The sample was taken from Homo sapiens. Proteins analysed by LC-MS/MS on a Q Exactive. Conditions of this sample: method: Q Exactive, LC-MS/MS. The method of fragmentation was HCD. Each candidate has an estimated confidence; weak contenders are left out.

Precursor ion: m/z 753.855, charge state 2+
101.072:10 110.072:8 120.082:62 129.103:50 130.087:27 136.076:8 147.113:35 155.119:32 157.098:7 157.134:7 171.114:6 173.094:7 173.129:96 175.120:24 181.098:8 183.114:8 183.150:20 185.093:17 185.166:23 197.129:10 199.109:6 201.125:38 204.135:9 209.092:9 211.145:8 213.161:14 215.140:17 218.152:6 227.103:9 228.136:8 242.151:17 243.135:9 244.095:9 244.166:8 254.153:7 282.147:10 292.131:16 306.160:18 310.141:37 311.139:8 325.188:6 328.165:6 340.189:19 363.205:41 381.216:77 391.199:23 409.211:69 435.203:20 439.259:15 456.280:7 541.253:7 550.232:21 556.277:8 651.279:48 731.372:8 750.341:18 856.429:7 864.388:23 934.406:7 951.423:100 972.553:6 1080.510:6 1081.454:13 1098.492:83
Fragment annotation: {"y1": 175.120, "y2": 306.160, "y3": 435.203, "y4": 550.232, "y5": 651.279, "y6": 750.341, "y7": 864.388, "y8": 951.423, "y9": 1098.492, "b2": 209.092, "b3": 310.141, "b4": 409.211, "b5": 556.277, "b8": 856.429, "y8-NH3": 934.406, "y9-NH3": 1081.454, "b3-H2O": 292.131, "b4-H2O": 391.199, "a2": 181.098, "a3": 282.147, "a4": 381.216, "int(PT-CO)": 171.114, "int(TV-CO)": 173.129, "int(TV-H2O)": 183.114, "int(PT)": 199.109, "int(TV)": 201.125, "immonium Q": 101.072, "immonium F": 120.082}
ID: (pyro)-QPTVFSNVTDEMR
Estimated probability: 99%
Runners-up: none
Modifications: cyclisation to pyroglutamate on the N-terminus; Calculated monoisotopic mass: 1505.6820 Da; Matched intensity: 63%; Cleavages seen: 11 of 12; Species: Homo sapiens